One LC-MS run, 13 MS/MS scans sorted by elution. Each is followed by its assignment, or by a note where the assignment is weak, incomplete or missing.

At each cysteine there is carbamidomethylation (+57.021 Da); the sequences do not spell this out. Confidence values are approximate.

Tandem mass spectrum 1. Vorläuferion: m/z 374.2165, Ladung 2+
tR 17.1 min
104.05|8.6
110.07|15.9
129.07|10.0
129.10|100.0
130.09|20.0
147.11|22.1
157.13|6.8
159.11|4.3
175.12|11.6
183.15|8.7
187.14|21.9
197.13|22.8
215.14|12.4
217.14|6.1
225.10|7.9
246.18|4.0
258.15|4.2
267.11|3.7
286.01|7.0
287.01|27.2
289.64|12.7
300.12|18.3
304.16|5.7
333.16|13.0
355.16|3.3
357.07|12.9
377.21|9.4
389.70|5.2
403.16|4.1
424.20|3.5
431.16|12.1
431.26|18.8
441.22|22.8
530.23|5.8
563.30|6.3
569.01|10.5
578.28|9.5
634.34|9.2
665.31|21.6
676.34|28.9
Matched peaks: y1-18 129.10 | y1 147.11 | y1-17 130.09 | y3 377.21 | y6 634.34 | a2 157.13 | y5 563.30 | y2-18 258.15
Proposed peptide: IASVTEK
How sure: highly likely
Modified residues: none; Formula: C32H58N8O12; Precursor error: +1.4 ppm; Matched intensity: 32%

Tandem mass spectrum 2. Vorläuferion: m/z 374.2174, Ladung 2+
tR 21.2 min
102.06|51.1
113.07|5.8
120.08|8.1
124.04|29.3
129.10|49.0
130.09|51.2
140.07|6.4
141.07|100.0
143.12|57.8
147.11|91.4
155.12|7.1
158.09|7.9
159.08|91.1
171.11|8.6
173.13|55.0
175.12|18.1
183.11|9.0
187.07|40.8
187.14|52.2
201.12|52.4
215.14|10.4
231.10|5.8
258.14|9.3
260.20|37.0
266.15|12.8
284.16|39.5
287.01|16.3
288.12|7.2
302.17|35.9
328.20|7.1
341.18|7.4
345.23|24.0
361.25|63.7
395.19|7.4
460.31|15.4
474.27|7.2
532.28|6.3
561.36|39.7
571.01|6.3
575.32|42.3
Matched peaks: y1 147.11 | a2 159.08 | y3 361.25 | y1-17 130.09 | Imm-E 102.06 | y1-18 129.10 | b2 187.07 | y5 561.36 | int TVT-18 284.16 | y2 260.20 | int TVT 302.17 | y4 460.31 | b3 288.12
Proposed peptide: GETVTIK
How sure: more likely than not

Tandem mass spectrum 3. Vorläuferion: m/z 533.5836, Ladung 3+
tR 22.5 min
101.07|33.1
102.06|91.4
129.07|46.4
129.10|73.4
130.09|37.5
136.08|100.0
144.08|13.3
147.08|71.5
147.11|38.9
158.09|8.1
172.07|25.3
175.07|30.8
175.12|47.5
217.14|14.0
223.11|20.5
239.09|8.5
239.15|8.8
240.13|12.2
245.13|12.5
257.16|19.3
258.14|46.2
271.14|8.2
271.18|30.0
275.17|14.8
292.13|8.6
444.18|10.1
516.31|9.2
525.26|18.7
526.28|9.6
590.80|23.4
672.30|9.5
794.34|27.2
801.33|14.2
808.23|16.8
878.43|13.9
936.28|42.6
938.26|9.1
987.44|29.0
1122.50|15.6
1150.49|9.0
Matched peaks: Imm-Y 136.08 | Imm-E 102.06 | y1-18 129.10 | a2 147.08 | y2-17 258.14 | y1 147.11 | y1-17 130.09 | Imm-Q 101.07 | b2 175.07 | y10^2 590.80 | y2-18 257.16 | y4 525.26 | y2 275.17 | y8-17 878.43 | y9^2 526.28
Proposed peptide: SSEDERAAEVSYQK
How sure: highly likely
Modified residues: none; Formula: C65H103N19O28; Precursor error: +4.4 ppm; Matched intensity: 58%

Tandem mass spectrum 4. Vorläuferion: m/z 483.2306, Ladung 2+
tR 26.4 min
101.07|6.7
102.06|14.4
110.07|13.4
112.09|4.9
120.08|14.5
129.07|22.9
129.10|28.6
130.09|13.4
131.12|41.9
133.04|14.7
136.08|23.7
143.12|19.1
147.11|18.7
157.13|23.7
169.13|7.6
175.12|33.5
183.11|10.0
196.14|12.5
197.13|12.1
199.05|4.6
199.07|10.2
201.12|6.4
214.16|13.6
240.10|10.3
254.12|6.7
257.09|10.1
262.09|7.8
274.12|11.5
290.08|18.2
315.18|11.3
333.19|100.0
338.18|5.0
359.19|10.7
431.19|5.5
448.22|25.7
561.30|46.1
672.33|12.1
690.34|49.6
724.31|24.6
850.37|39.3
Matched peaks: y1 175.12 | y5 724.31 | Imm-Y 136.08 | Imm-C(cam) 133.04 | Imm-E 102.06 | a2 214.16 | a1 101.07 | y2 338.18 | Imm-R-17 112.09
Proposed peptide: QIPCEYR
How sure: about even

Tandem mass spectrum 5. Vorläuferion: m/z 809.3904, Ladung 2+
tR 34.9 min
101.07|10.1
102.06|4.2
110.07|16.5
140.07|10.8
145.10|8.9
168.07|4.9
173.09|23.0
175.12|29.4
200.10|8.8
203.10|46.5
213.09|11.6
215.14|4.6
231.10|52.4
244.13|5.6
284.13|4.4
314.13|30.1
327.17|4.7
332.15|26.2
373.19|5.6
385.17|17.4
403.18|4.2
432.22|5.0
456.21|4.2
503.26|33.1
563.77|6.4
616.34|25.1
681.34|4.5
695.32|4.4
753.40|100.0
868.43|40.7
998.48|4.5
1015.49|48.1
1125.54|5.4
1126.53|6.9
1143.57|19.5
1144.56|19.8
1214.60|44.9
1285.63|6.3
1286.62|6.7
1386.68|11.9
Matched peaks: no ion series assigned
Proposed peptide: no peptide assigned
A peptide near this m/z would explain some peaks: TETAAQFDHLAQER [z=2] - y1 175.12 | b2 231.10 | b3 332.15 | b4 403.18 | y3 432.22 | y4 503.26 | y5 616.34 | y6 753.40 | y7 868.43 | y8 1015.49 | y10 1214.60 | y11 1285.63 | y12 1386.68

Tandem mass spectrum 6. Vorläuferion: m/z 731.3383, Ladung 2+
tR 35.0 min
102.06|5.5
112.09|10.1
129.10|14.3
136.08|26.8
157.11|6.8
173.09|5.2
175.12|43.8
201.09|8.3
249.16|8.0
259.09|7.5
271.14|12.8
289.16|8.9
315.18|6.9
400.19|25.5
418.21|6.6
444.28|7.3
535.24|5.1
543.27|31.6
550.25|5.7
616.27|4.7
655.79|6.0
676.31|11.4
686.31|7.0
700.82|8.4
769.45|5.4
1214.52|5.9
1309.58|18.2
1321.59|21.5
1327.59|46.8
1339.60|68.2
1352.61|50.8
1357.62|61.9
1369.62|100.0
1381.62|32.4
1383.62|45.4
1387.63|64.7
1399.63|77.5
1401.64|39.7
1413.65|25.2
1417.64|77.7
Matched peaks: no ion series assigned
Proposed peptide: no confident match

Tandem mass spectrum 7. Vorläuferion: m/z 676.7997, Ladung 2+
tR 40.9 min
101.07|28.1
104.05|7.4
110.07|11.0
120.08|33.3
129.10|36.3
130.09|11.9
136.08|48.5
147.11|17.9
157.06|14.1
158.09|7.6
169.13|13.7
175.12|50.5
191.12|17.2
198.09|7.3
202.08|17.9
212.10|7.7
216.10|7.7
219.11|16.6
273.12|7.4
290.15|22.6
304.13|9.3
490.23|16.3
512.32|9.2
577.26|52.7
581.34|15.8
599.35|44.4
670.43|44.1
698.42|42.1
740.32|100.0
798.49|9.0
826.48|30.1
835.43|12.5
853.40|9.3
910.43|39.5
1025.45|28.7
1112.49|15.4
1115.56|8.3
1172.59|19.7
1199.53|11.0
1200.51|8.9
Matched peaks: y1 175.12 | Imm-F 120.08 | y7 835.43 | a2 216.10 | y1-17 158.09
Proposed peptide: NENCPFESLSR
How sure: less likely

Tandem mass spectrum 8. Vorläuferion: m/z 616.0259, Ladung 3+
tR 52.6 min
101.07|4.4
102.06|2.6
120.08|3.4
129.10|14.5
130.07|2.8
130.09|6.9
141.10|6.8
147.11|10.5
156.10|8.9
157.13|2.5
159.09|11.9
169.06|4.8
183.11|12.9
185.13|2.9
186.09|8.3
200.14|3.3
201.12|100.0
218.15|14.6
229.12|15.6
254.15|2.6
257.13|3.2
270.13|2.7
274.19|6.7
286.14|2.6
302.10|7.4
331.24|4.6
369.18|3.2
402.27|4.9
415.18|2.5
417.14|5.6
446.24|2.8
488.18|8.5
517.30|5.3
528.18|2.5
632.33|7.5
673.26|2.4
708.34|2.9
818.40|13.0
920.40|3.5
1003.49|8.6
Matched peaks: a2 201.12 | b2 229.12 | y1-18 129.10 | y1 147.11 | y1-17 130.09 | a1 102.06
Proposed peptide: EVLSAIKDINITTTTVK
How sure: less likely
Apparently also in the isolation window: DIGQWDDAIAK [z=2] - y2 218.15 | b3 286.14 | y3 331.24 | y4 402.27 | y5 517.30 | y6 632.33 | y7 818.40 | y9 1003.49

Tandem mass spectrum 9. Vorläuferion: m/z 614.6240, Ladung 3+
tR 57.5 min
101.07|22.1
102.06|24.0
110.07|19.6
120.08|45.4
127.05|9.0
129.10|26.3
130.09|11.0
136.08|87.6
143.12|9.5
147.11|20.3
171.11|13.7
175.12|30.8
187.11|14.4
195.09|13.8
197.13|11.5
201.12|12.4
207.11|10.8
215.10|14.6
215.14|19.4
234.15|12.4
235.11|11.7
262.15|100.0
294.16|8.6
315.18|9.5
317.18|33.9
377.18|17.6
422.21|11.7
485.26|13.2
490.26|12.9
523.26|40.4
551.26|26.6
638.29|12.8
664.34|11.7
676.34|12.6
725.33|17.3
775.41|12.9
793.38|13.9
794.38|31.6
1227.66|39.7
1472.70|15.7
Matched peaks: no ion series assigned
Proposed peptide: no peptide assigned

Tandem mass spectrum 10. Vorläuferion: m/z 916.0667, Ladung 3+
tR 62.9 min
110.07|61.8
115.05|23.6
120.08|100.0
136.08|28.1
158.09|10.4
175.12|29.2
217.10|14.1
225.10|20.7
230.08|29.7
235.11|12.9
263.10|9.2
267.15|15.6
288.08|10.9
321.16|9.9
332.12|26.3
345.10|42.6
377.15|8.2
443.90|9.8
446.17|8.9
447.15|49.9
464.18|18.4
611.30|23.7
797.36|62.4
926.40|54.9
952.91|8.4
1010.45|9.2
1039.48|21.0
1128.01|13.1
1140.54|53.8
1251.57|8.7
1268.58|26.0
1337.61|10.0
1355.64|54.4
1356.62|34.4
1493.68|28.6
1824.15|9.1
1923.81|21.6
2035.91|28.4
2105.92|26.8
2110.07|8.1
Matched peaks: no ion series assigned
Proposed peptide: unknown
A peptide near this m/z would explain some peaks: GGDDFFALGDEEHSQTLEGELCYR [z=3] - b2 115.05 | y1 175.12 | b3 230.08 | b4 345.10 | y4 611.30 | y6 797.36 | y7 926.40 | y9 1140.54 | y17 2035.91

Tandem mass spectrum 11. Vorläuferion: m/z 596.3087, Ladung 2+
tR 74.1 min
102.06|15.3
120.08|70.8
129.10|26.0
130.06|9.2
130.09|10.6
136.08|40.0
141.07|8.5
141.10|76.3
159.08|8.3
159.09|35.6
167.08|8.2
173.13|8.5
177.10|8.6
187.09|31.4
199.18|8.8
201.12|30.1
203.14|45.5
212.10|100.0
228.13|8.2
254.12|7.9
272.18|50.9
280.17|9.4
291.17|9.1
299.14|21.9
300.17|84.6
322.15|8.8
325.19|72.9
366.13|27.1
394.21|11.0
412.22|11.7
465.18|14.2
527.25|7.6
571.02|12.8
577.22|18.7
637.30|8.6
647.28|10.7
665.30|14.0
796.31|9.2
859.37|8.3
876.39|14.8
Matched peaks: b2 300.17 | int PNL 325.19 | a2 272.18 | y2 203.14 | Imm-Y 136.08 | Imm-W 159.09 | int YDS 366.13 | int SPN 299.14 | b7 876.39 | int WYD 465.18 | b5 665.30 | int SPNL 412.22 | b5-18 647.28 | a5 637.30 | b7-17 859.37
Proposed peptide: LWYDSPNLLA
How sure: more likely than not

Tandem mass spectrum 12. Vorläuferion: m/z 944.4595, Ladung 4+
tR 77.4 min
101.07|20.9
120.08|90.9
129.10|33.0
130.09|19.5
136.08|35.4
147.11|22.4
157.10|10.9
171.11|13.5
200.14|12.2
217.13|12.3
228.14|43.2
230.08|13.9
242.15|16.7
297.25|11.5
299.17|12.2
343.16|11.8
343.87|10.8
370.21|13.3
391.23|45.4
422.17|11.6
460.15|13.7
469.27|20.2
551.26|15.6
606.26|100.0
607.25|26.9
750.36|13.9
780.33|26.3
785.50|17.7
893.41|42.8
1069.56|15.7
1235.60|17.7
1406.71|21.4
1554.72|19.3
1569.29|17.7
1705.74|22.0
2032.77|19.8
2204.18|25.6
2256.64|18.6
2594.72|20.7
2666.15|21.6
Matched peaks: no ion series assigned
Proposed peptide: not identified
A peptide near this m/z would explain some peaks: AGIQVICAGGTDLNNLDNILNDCPFK [z=3] - y1 147.11 | b3 242.15 | b4 370.21 | y3 391.23 | b5 469.27 | y4 551.26 | y6 780.33

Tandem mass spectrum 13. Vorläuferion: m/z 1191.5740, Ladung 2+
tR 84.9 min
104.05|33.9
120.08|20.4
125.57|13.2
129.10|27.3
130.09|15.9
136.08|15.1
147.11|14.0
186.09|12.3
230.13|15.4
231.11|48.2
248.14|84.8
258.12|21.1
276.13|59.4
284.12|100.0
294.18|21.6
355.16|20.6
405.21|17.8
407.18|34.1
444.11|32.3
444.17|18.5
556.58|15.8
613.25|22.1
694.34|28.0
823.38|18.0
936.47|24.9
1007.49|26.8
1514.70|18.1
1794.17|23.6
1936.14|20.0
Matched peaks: no ion series assigned
Proposed peptide: unknown

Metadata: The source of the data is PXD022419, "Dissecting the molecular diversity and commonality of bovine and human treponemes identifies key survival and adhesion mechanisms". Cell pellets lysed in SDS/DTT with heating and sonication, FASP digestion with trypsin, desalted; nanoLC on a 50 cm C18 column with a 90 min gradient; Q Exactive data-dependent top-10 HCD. Sample details: material: cell pellet. Protease for the digest: trypsin. Measurements were performed with Q Exactive as the instrument.